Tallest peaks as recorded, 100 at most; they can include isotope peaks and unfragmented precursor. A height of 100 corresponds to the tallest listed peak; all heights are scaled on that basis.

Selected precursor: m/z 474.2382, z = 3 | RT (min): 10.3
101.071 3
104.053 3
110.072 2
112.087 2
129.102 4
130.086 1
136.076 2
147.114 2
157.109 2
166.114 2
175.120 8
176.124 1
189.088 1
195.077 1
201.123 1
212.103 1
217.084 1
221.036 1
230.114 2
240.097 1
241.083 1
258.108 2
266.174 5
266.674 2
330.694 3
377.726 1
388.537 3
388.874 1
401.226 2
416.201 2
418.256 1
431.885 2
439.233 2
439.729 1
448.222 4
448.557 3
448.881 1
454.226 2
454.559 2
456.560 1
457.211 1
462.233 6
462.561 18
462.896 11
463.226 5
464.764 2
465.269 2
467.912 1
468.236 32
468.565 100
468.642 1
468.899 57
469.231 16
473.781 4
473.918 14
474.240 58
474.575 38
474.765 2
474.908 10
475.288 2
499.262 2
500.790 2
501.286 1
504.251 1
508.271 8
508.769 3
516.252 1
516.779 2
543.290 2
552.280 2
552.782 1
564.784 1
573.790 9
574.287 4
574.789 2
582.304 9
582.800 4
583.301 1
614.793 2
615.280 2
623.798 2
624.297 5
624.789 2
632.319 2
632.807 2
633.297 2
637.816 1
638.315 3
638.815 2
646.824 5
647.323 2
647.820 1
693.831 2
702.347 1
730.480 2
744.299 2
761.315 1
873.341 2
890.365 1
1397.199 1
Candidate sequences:
- QEMSREELSRR (confidence 99%)
Chemical formula: C55H97N21O21S
Precursor mass error: +2.7 ppm
Explained intensity: 75%
Bond coverage: 8 of 10
Protein: XRE family transcriptional regulator (C3Y92_09040, A0A4V0YQS9)
Position in protein: 17-27
Order not shown by the fragments: S4-E6
Peak annotations: 175.120 y1 | 166.114 y2++ | 418.256 y3 | 266.174 y4++ | 330.694 y5++ | 516.779 y8++ | 582.304 y9++ | 388.537 y9+++ | 646.824 y10++ | 258.108 b2 | 761.315 b6 | 890.365 b7 | 623.798 b10++ | 157.109 y1-H2O | 401.226 y3-NH3 | 508.271 y8-NH3++ | 573.790 y9-NH3++ | 637.816 y10-H2O++ | 638.315 y10-NH3++ | 240.097 b2-H2O | 241.083 b2-NH3 | 744.299 b6-NH3 | 873.341 b7-NH3 | 614.793 b10-H2O++ | 615.280 b10-NH3++ | 101.071 a1 | 230.114 a2 | 468.236 p-H2O+++ | 468.565 p-NH3+++ | 474.240 p+++ | 201.123 int(LS) | 104.053 immonium M | 112.087 immonium R-NH3 | 176.124 y1 isotope | 266.674 y4++ isotope | 388.874 y9+++ isotope | 468.899 p-NH3+++ isotope | 469.231 p-NH3+++ 2nd isotope | 474.575 p+++ isotope | 474.908 p+++ 2nd isotope | 508.769 y8-NH3++ isotope | 574.287 y9-NH3++ isotope | 574.789 y9-NH3++ 2nd isotope | 582.800 y9++ isotope | 583.301 y9++ 2nd isotope | 638.815 y10-NH3++ isotope | 647.323 y10++ isotope | 647.820 y10++ 2nd isotope

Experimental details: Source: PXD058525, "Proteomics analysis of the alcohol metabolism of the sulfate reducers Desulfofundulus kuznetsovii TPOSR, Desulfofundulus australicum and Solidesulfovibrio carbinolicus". The sample: material: cells; genotype: wild type; treatment: electron donor: methanol; dose: 20 mM; medium: sulfate basal medium with cobalt and vitamin B12; time: mid-exponential phase. Digestion protease: trypsin. The mass spectrometer used was Orbitrap Exploris 480, with HCD as the fragmentation method.